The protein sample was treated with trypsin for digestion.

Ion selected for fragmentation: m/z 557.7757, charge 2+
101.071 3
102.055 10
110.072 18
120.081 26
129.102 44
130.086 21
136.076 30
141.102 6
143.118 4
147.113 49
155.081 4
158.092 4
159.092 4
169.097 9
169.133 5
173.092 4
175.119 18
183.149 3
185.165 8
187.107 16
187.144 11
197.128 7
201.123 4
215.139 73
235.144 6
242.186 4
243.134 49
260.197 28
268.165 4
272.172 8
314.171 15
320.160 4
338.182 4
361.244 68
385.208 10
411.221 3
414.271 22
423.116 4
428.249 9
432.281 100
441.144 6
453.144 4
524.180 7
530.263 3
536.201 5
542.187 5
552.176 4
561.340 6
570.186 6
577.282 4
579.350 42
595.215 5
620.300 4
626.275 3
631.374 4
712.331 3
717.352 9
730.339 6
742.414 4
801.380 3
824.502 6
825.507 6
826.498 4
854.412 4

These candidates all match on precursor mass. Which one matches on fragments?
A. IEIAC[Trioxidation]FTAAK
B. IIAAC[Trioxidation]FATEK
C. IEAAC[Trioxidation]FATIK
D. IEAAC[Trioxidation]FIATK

Option C.

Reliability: 90%
Ions assigned:
immonium E 102.055
immonium F 120.081
y1-H2O 129.102
y1-NH3 130.086
y1 147.113
int. AT-H2O 155.081
int. AT 173.092
a2 215.139
y2-H2O 242.186
b2 243.134
y2 260.197
b3 314.171
int. FAT 320.160
y3 361.244
b4 385.208
y4-H2O 414.271
int. EAAC[Trioxidation] 423.116
y4 432.281
int. AAC[Trioxidation]F 441.144
b5 536.201
y5-H2O 561.340
y5 579.350
y6-H2O 712.331
y6 730.339
y7 801.380
y8-H2O 854.412